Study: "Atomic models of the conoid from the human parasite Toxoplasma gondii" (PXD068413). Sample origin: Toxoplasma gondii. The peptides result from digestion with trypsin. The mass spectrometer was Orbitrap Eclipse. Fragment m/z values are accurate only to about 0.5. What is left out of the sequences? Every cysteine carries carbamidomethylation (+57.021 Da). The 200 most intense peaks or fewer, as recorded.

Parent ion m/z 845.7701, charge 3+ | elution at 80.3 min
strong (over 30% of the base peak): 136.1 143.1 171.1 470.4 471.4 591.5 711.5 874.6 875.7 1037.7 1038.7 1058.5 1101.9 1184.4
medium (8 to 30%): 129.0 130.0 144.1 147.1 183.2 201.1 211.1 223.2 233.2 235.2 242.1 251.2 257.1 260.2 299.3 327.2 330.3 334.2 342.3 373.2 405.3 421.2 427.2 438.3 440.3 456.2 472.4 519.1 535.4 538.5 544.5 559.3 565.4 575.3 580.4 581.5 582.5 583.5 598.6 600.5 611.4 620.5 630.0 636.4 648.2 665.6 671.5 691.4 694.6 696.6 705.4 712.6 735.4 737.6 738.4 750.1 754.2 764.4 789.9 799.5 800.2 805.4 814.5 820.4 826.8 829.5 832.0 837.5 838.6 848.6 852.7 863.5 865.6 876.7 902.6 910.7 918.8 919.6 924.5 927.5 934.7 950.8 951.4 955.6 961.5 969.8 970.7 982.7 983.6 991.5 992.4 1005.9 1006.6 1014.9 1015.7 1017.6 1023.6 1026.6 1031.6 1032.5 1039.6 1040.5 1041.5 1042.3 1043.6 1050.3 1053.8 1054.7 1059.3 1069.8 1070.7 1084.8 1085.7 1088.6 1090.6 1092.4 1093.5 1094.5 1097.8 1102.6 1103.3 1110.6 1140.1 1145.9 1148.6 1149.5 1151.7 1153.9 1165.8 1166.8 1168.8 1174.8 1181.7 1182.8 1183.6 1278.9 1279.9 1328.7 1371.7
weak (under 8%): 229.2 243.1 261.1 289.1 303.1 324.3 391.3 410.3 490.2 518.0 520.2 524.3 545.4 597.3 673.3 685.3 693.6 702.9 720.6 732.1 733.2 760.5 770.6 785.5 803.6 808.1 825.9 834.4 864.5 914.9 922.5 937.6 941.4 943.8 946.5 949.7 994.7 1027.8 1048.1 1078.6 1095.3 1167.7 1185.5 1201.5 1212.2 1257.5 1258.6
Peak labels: 147.1 is y1 +K; 260.2 is y2 +L; 470.4 is y4 +PL; 711.5 is y6 +LQ; 874.6 is y7 +Y; 1037.7 is y8 +Y; 1165.8 is y9 +Q; 1278.9 is y10 +L; 814.5 is y13++ +DSM(ox); 950.8 is y16++ +SKG; 1014.9 is y18++ +GA; 1058.5 is y19++ +S; 1101.9 is y20++ +S; 171.1 is b2 +AV; 334.2 is b3 +Y; 565.4 is b6 +SSG; 636.4 is b7 +A; 1110.6 is b12; 1257.5 is b13 +M(ox); 750.1 is b15++ +LQ; 580.4 is y5-H2O; 581.5 is y5-NH3; 693.6 is y6-H2O; 490.2 is b5-H2O; 705.4 is b8-H2O; 143.1 is a2; 136.1 is Y immonium; 582.5 is y5-NH3 iso1; 712.6 is y6 iso1; 875.7 is y7 iso1; 1038.7 is y8 iso1; 1166.8 is y9 iso1; 1279.9 is y10 iso1
ID: AVYSSGASKGDSM(ox)LQYYLQPLLK
Reliability: highly likely, 90%
Other contenders: none
Monoisotopic mass: 2534.2727 Da
Precursor mass error: +6.2 ppm
Share of listed intensity explained: 32%
Bonds covered: 16 of 22
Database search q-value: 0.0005
Protein match: acid phosphatase (GAP50, A0A125YT84)
Protein positions: 258-280
Species: Toxoplasma gondii
Order not fixed by the main ion series: A1-V2, S8-G10, D11-S12, L18-Q19, P20-L21